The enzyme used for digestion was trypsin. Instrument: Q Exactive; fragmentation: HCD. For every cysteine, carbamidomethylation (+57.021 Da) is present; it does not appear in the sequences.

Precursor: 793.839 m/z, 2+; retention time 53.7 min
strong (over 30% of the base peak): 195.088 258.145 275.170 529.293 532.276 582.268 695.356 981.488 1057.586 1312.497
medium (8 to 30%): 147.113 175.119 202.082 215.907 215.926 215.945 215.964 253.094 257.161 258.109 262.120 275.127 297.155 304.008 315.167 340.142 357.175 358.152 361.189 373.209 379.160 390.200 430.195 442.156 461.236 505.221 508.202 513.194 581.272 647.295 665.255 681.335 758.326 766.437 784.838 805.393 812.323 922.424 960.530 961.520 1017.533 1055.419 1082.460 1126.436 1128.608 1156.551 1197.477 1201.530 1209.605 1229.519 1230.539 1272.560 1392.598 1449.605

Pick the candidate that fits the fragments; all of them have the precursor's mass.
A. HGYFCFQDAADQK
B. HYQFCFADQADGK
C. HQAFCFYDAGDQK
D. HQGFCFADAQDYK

Option A, HGYFCFQDAADQK. In terms of matched b and y ions, the counts are 20 for A, 4 for B, 6 for C and 2 for D.

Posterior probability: 99%
Peak labels:
| m/z | ion |
|---|---|
| 195.088 | b2 |
| 258.145 | y2-NH3 |
| 275.170 | y2 |
| 1312.497 | b11 |
| 532.276 | y5 |
| 147.113 | y1 |
| 784.838 | precursor-H2O^2 |
| 1055.419 | b8 |
| 257.161 | y2-H2O |
| 1229.519 | y10 |
| 340.142 | b3-H2O |
| 1449.605 | y12 |
| 358.152 | b3 |
| 1392.598 | y11 |
| 1197.477 | b10 |
| 258.109 | internal-DAA |
| 390.200 | y3 |
| 505.221 | b4 |
| 665.255 | b5 |
| 461.236 | y4 |
| 1126.436 | b9 |
| 1082.460 | y9 |
| 758.326 | y7-NH3 |
| 647.295 | y6 |
| 922.424 | y8 |
| 812.323 | b6 |